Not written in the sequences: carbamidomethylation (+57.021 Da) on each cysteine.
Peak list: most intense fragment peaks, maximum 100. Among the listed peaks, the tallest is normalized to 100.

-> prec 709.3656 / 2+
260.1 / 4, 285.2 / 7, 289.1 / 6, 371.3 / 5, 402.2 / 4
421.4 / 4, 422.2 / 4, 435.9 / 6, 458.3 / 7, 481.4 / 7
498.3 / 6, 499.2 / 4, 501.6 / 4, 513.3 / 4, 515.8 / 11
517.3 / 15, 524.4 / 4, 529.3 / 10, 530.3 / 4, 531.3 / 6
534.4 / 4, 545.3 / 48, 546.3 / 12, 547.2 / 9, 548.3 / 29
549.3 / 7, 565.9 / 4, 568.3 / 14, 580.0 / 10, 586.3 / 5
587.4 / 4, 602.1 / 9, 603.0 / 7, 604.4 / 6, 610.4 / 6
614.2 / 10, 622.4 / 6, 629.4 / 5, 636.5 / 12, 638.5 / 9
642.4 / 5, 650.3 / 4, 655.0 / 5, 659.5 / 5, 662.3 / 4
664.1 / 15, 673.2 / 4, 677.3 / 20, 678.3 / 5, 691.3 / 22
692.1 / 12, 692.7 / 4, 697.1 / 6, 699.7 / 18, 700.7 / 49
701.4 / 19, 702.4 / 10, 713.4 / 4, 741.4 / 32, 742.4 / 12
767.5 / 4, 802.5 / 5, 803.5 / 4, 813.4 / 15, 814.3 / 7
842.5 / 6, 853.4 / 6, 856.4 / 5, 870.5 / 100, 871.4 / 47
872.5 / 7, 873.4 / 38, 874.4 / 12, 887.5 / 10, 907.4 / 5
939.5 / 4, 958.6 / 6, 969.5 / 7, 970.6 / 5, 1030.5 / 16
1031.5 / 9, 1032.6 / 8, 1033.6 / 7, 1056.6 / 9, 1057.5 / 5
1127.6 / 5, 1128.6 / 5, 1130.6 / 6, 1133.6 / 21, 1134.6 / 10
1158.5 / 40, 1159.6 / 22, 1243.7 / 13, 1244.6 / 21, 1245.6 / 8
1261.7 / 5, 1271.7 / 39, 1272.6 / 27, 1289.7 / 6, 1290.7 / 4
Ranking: {"RQPYPVECQLK": 0.99}
Error: -1.2 ppm; Share of listed intensity explained: 63%; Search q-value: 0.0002; From protein: superoxide dismutase (MSD3, A8J3M8); Position in protein: 30-40; Organism: Chlamydomonas reinhardtii; Order not fixed by the main ion series: P3-Y4
Identified fragments: 870.5 [b(7)]; 700.7 [parent-H2O^2]; 545.3 [b(4)]; 871.4 [b(7) iso1]; 1158.5 [b(9)]; 1271.7 [b(10)]; 873.4 [y(7)]; 741.4 [b(6)]; 548.3 [y(4)]; 1272.6 [b(10) iso1]; 1159.6 [b(9) iso1]; 1244.6 [y(10)-NH3]; 1133.6 [y(9)]; 677.3 [y(5)]; 1030.5 [b(8)]; 517.3 [a(4)]; 1243.7 [y(10)-H2O or a(10)]; 874.4 [y(7) iso1]; 636.5 [b(10)^2]; 742.4 [b(6) iso1]; 546.3 [b(4) iso1]; 515.8 [b(8)^2]; 580.0 [b(9)^2]; 1134.6 [y(9) iso1]; 1031.5 [b(8) iso1]; 1245.6 [y(10)-NH3 iso1]; 285.2 [b(2)]; 549.3 [y(4) iso1]; 842.5 [a(7)]; 853.4 [b(7)-NH3]; 531.3 [y(4)-NH3]; 642.4 [b(5)]; 856.4 [y(7)-NH3]; 678.3 [y(5) iso1]; 1261.7 [y(10)]; 713.4 [a(6)]; 260.1 [y(2)]

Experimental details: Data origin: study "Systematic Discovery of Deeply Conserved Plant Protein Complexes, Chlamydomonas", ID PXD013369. Sample: Chlamydomonas reinhardtii. Experimental condition: run type: fraction series; material: whole cells; fraction: 50. Digestion: trypsin. Spectra were acquired by CID fragmentation. Fragment m/z values are accurate only to about 0.5.